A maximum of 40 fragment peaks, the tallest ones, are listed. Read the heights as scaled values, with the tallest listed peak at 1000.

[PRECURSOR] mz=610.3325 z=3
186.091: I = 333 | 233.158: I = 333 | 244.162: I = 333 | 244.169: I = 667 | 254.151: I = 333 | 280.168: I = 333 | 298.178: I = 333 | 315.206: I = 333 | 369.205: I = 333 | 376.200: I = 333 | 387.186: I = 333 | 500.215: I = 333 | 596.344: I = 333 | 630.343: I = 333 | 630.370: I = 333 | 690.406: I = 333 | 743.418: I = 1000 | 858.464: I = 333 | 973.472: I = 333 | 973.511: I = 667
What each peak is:
y2+: 244.162
y3+: 315.206
y6+: 630.343
y8+: 858.464
y9+: 973.472
b2+: 186.091
b6+: 596.344
b7+: 743.418
y3-NH3+: 298.178
Possible sequences:
1) NAPSIIFIDEVDSIAPK	strong, 90%
PTMs: none; Formula: C83H133N19O27; Calculated monoisotopic mass: 1827.9618 Da; Precursor mass error: +7.6 ppm; Bond coverage: 8 of 16; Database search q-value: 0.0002; Protein match: Uncharacterized protein (CHLRE_06g269950v5, A8HW56); Protein positions: 303-319; Species: Chlamydomonas reinhardtii; Precursor neutral mass: 1827.976 Da; Order not fixed by the main ion series: N1-A2, P3-I6, E10-V11, D12-I14, P16-K17

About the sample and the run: Organism: Chlamydomonas reinhardtii. Cell lysis, methanol-chloroform precipitation, trypsin digestion, C18 cleanup, Fe-IMAC phosphopeptide enrichment, nanoUPLC C18 separation, TripleTOF 5600, label-free. Digest: trypsin. MS instrument: TripleTOF 5600.